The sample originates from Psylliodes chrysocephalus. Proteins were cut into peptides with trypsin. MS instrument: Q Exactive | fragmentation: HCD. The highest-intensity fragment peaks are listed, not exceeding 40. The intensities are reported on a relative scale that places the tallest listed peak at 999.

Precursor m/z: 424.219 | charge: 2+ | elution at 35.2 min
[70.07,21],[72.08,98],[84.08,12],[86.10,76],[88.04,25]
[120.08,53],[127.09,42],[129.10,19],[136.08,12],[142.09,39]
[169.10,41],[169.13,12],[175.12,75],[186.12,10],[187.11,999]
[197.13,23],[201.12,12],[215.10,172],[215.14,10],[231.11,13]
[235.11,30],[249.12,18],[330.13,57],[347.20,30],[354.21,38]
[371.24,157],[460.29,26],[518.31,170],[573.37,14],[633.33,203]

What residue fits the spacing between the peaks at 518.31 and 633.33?
Observed difference: 115.02. Matching residue: aspartate (D). Residue mass: 115.03.

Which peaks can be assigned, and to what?
175.12 is y1; 371.24 is y3; 518.31 is y4; 633.33 is y5; 215.10 is b2; 330.13 is b3; 354.21 is y3-17; 88.04 is a1; 187.11 is a2; 169.13 is PV-28 internal; 197.13 is PV internal; 70.07 is imm. P; 72.08 is imm. V; 120.08 is imm. F

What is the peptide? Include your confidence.
DVDFPVR
Probability: 95%

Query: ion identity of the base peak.
mz=187.11; ion=a2; description=the first 2 residues (DV), charge 1+, minus CO

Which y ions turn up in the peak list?
y1, y3, y4 and y5.

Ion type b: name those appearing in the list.
b2 and b3.